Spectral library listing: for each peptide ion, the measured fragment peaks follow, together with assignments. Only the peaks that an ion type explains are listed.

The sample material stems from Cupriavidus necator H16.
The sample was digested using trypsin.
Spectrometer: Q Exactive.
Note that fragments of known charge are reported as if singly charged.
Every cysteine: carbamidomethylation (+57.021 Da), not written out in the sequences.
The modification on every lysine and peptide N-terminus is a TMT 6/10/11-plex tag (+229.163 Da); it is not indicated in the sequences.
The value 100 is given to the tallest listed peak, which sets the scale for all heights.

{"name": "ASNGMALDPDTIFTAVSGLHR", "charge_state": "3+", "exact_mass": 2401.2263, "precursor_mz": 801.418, "mz": [230.172, 989.495, 987.542, 120.082, 690.349, 175.120, 761.386, 110.072, 840.472, 213.089, 559.307, 296.126, 314.137, 104.054, 739.423, 874.468, 569.319, 229.120, 1413.746, 169.098, 157.135, 1100.624, 668.389, 301.209, 187.109, 185.130, 215.141, 197.130, 201.125], "intensity": [100, 100, 67, 64, 61, 55, 52, 51, 46, 36, 36, 34, 31, 30, 26, 21, 21, 17, 17, 16, 15, 13, 13, 12, 12, 12, 11, 11, 11], "ann": ["whole tag", "b8", "y9", "imm. F", "b5", "y1", "b6", "imm. H", "y8", "int. DP", "b4", "int. PDT-H2O", "int. PDT", "imm. M", "y7", "b7", "y5", "int. LD", "y13", "int. VS-H2O", "int. AL-CO", "y10", "y6", "b1", "int. VS", "int. AL", "int. TI", "int. TI-H2O", "int. LD-CO"]}
ID confidence: near certain

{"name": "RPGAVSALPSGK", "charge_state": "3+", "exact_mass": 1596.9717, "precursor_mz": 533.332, "mz": [617.384, 868.523, 840.528, 520.331, 953.611, 797.486, 230.171, 981.607, 433.299, 376.277, 769.491, 682.459, 594.358, 157.098, 583.390, 386.273, 710.453, 185.093, 390.242, 850.511, 780.460, 851.495, 112.088, 611.385, 730.468, 599.372], "intensity": [100, 70, 70, 44, 41, 40, 31, 29, 20, 13, 12, 12, 6, 6, 5, 5, 5, 4, 4, 4, 4, 4, 4, 3, 3, 3], "ann": ["y4", "b7", "a7", "y3", "a8", "b6", "whole tag", "b8", "y2", "y1", "a6", "a5", "b4-NH3", "int. PS-CO", "a4", "b1", "b5", "int. PS", "b6-H2O(2+)", "b7-H2O", "b6-NH3", "b7-NH3", "imm. R-NH3", "b4", "y5", "y4-H2O"]}
ID confidence: near certain

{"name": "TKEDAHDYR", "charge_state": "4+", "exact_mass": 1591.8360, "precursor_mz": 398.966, "mz": [932.549, 110.072, 338.184, 590.271, 230.172, 175.120, 453.211, 1003.586, 661.309, 817.522, 136.077, 158.093, 688.479, 112.088, 796.928, 102.056, 321.156, 209.104, 253.095, 975.590, 181.110, 789.528, 660.484], "intensity": [100, 56, 48, 34, 27, 25, 19, 16, 13, 10, 9, 8, 7, 7, 6, 5, 5, 5, 5, 5, 4, 3, 3], "ann": ["b4", "imm. H", "y2", "y4", "whole tag", "y1", "y3", "b5", "y5", "b3", "imm. Y", "y1-NH3", "b2", "imm. R-NH3", "precursor(2+)", "imm. E", "y2-NH3", "int. AH", "int. HD", "a5", "int. AH-CO", "a3", "a2"]}
ID confidence: near certain